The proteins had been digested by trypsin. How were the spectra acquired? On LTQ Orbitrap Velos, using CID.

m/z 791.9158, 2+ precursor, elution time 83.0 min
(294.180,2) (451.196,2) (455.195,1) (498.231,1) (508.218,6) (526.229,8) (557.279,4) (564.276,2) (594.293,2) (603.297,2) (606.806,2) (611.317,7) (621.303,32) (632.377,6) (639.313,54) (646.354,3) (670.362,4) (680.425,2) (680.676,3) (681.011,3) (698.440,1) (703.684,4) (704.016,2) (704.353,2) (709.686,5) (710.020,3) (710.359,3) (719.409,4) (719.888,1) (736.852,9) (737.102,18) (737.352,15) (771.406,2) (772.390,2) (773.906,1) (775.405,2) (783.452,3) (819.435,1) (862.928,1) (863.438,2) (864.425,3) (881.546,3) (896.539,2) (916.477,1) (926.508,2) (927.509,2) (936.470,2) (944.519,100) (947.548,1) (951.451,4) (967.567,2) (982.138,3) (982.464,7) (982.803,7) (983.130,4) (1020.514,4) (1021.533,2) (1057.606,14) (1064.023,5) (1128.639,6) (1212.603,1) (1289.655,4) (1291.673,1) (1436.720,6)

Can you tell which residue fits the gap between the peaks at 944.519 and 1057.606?
The separation is 113.087, consistent with leucine or isoleucine (L/I) at residue mass 113.084.

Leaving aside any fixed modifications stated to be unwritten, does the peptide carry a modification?
No, nothing to report.

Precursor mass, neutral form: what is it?
With 1.00728 as the proton mass, (m/z − 1.00728) × 2 = 1581.817 Da.

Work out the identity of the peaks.
294.18: y(2)+
455.20: b(4)+
498.23: a(5)+
508.22: b(5)-H2O+
526.23: b(5)+
611.32: a(6)+
621.30: b(6)-H2O+
632.38: y(5)+
639.31: b(6)+
646.35: y(11)++
719.41: y(6)+
719.89: y(12)++
864.43: b(8)+
926.51: y(8)-H2O+
927.51: y(8)-H2O+ isotope
944.52: y(8)+
951.45: b(9)+
1057.61: y(9)+
1128.64: y(10)+
1289.66: b(12)+
1436.72: b(13)+

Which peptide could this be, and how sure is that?
* GSFYALPQSPQLFK | very strong

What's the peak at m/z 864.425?
You are looking at b(8)+ at m/z 864.425, which corresponds to the first 8 residues (GSFYALPQ), charge 1+.